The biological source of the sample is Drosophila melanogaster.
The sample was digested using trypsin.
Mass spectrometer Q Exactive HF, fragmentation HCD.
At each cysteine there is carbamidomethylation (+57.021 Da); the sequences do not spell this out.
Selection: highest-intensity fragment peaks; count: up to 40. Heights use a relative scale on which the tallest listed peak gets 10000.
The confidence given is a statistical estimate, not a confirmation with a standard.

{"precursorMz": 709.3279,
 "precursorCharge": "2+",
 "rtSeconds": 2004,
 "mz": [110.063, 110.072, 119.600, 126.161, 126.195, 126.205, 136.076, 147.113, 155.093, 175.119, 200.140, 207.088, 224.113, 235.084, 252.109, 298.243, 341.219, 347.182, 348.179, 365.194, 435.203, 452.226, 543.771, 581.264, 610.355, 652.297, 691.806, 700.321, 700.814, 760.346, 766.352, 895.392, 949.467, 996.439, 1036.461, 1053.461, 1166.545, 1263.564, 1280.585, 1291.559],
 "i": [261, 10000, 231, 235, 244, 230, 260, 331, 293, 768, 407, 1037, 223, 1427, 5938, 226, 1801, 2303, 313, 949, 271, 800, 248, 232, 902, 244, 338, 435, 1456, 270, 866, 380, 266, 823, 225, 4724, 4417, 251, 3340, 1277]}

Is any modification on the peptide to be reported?
None.

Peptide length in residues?
A total of 12 residues.

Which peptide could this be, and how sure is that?
- HNIGTENAENYR - near certain

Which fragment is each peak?
110.072 -> Imm-H, 136.076 -> Imm-Y, 175.119 -> y1, 224.113 -> a2, 235.084 -> b2-NH3, 252.109 -> b2, 347.182 -> b3-H2O, 365.194 -> b3, 435.203 -> y3-NH3, 452.226 -> y3, 581.264 -> y4, 700.321 -> prec-H2O^2+, 700.814 -> prec-NH3^2+, 766.352 -> b7, 895.392 -> y7, 996.439 -> y8, 1053.461 -> y9, 1166.545 -> y10, 1263.564 -> y11-NH3, 1280.585 -> y11